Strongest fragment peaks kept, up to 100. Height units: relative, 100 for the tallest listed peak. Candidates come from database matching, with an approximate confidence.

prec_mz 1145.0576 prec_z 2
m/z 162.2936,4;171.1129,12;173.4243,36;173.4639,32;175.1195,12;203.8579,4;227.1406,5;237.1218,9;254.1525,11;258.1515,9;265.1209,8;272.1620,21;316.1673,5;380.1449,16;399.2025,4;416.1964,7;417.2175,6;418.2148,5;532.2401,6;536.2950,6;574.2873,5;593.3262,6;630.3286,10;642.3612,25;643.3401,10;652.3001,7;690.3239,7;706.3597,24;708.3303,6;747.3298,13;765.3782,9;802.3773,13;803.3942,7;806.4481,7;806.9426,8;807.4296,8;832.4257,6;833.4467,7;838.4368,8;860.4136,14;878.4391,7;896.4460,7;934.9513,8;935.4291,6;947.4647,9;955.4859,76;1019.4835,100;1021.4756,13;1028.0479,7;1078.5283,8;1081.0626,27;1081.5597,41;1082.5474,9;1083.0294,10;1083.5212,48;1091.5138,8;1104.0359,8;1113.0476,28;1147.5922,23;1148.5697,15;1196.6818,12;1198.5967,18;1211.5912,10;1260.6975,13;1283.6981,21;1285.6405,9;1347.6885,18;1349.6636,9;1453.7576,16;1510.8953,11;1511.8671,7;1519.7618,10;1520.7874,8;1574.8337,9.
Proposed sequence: GLTYDTGGLSLKPTDSM[+15.9949]LTM[+15.9949]R, 90%
Mass error: -1.0 ppm
Matched intensity: 22%
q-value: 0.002
From protein: Probable cytosol aminopeptidase (pepA, Q8RHT8)
Position in protein: 245-265
Neutral mass: 2288.101 Da
Order not fixed by the main ion series: G1-L2, Y4-G7, G8-L9, S10-L11, K12-D15, S16-M17, L18-M20
Marked peaks: 171.1129: b2; 175.1195: y1; 254.1525: b3-H2O; 272.1620: b3; 417.2175: b4-H2O; 532.2401: b5-H2O; 536.2950: y4; 643.3401: b13-H2O 2+; 690.3239: b7-H2O; 706.3597: y12 2+; 708.3303: b7; 747.3298: b8-H2O; 860.4136: b9-H2O; 878.4391: b9; 947.4647: b10-H2O; 1078.5283: b11; 1147.5922: y10-CH4SO; 1211.5912: y10; 1519.7618: b15; 1574.8337: y15-CH4SO

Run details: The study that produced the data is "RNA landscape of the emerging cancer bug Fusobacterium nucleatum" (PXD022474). Sample: Fusobacterium nucleatum subsp. nucleatum ATCC 23726. Proteins alkylated, acetone precipitated and trypsin digested; peptides desalted and analysed by nano LC-MS/MS on an Orbitrap Fusion with PicoView ion source. Recorded for this sample: strain: ATCC 23726. The digesting enzyme was trypsin. Data were collected with HCD fragmentation on Orbitrap Fusion.